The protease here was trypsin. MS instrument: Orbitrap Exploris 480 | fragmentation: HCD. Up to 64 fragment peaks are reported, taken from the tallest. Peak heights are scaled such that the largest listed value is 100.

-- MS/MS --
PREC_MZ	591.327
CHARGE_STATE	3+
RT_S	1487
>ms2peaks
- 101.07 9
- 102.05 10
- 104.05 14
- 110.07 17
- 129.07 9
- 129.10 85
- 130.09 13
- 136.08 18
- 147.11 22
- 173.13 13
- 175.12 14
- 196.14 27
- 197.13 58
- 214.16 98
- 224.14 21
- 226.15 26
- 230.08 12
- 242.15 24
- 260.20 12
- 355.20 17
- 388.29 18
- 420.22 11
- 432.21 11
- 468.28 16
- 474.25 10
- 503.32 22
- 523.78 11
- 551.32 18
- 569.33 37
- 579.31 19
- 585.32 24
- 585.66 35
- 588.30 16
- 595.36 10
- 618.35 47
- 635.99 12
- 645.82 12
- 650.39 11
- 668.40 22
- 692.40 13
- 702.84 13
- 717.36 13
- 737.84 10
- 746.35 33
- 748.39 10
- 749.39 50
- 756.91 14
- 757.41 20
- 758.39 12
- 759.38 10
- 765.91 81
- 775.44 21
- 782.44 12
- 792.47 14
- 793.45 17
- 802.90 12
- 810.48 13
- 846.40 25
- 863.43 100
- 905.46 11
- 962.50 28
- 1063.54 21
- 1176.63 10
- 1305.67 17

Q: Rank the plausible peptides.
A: QLPKELTVNMDDKLK [99%]

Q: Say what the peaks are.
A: a1 101.07 | Imm-E 102.05 | Imm-M 104.05 | y1-H2O 129.10 | y1-NH3 130.09 | y1 147.11 | a2 214.16 | b2-H2O 224.14 | internal PK 226.15 | b2 242.15 | y2 260.20 | internal PKE 355.20 | y3 388.29 | internal LPKE 468.28 | y4 503.32 | internal PKELT 569.33 | b5-NH3 579.31 | parent-H2O^3 585.32 | parent-NH3^3 585.66 | y5 618.35 | internal PKELTV 668.40 | b6-NH3 692.40 | y6 749.39 | y13-H2O^2 756.91 | y13-NH3^2 757.41 | y13^2 765.91 | b7-H2O 792.47 | b7-NH3 793.45 | b7 810.48 | y7-NH3 846.40 | y7 863.43 | y8 962.50 | y9 1063.54 | y10 1176.63 | y11 1305.67

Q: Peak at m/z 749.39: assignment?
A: The signal at m/z 749.39 corresponds to y6, namely the last 6 residues (MDDKLK), charge 1+.

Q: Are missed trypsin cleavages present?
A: After K4 and K13; 2 in total.